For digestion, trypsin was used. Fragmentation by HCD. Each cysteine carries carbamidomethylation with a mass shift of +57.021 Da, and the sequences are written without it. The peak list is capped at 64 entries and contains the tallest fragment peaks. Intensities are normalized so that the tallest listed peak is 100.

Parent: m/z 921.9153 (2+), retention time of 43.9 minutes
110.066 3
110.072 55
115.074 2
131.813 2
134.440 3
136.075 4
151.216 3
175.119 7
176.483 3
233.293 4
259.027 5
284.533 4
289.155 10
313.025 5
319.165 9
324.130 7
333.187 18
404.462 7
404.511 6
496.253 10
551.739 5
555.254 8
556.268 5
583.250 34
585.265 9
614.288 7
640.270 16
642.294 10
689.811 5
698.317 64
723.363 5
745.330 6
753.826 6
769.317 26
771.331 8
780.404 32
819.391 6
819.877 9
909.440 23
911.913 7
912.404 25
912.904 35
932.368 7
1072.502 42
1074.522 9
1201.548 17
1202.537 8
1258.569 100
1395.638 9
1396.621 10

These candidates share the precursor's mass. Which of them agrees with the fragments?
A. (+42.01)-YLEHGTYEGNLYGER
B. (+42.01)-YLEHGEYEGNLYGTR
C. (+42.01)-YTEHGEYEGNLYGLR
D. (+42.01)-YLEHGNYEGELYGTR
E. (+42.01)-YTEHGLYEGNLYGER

Answer: B, (+42.01)-YLEHGEYEGNLYGTR. Count of matched b and y ions: 9 for A, 15 for B, 2 for C, 11 for D and 2 for E.

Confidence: 99%
Peaks accounted for: y11 1258.569, y12 2+ 698.317, imm(H) 110.072, y9 1072.502, parent-H2O 2+ 912.904, y7 780.404, y8 909.440, y3 333.187, y10 1201.548, b5 642.294, y4 496.253, y12 1395.638, b4 585.265, b2 319.165, b6 771.331, y1 175.119, int. EHG 324.130, y14 2+ 819.391, y13-H2O 2+ 753.826, y12-NH3 2+ 689.811, imm(Y) 136.075